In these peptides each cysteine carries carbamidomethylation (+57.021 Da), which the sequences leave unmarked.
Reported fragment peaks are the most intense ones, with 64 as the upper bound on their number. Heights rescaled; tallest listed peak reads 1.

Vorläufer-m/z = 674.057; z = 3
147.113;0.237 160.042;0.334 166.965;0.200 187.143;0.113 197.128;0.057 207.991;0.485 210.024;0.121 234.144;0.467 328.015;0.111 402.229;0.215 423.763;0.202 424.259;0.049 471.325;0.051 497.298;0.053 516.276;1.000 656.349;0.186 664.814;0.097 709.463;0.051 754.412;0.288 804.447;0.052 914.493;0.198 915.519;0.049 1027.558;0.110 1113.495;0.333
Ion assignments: 754.412 y13^2+ | 147.113 y1 | 423.763 b8^2+ | 914.493 y8 | 656.349 y11^2+ | 187.143 a2 | 1027.558 y9 | 197.128 b2-18 | 497.298 b9^2+ | 709.463 b7 | 471.325 y4
Best candidate: LTAKVPVHFINEEAPVKK
ID confidence: 90%
Alternatives: none
Theoretical neutral mass: 2019.1517 Da
Intensity explained: 31%
Organism: Pseudomonas putida
Measured neutral mass: 2019.149 Da
Stretches of unproven order: L1-V5, P6-V7, N11-A14, P15-K17

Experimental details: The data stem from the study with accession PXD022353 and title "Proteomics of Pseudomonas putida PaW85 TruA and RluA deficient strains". Species sampled: Pseudomonas putida KT2440. Sample details: strain: PaW85 (KT2440 isogenic); material: whole cells; genotype: wild type; medium: M9 glucose + casamino acids; time: mid-log phase. Peptides were produced with trypsin as the protease. The data come from LTQ Orbitrap XL.